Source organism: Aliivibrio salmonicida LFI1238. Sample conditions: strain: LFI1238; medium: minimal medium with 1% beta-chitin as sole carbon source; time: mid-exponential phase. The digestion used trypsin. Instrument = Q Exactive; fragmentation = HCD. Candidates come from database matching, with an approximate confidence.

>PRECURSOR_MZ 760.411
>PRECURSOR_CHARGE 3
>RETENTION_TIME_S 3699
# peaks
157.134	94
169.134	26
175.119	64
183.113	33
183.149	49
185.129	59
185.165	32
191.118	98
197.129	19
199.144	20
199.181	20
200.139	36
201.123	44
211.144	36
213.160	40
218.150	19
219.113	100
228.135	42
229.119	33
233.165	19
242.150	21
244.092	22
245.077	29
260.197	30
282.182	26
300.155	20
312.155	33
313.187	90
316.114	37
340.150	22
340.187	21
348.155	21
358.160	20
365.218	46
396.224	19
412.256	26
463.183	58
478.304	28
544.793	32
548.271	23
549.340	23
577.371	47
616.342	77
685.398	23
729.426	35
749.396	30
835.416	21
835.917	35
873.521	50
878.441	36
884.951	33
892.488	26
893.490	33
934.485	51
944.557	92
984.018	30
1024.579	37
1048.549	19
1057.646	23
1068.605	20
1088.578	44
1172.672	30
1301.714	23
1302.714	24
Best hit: AIQVVVLDEADRMFDLGFIK
Estimated probability: 0.90
Alternatives: n/a
Mods: none
Chemical formula: C104H167N25O30S
Calculated monoisotopic mass: 2278.2031 Da
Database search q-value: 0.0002
Species: Aliivibrio salmonicida
Observed mass: 2278.211 Da
Stretches of unproven order: A1-I2, L7-D15, L16-F18, I19-K20
Peaks accounted for: 157.134 (a2) | 313.187 (b3) | 185.129 (b2) | 934.485 (y16 2+) | 577.371 (y5) | 316.114 (int(DEA)) | 835.917 (y14 2+ iso1) | 884.951 (y15 2+) | 260.197 (y2) | 984.018 (y17 2+) | 412.256 (b4) | 340.150 (int(LDE-H2O)) | 835.416 (y14 2+) | 358.160 (int(LDE))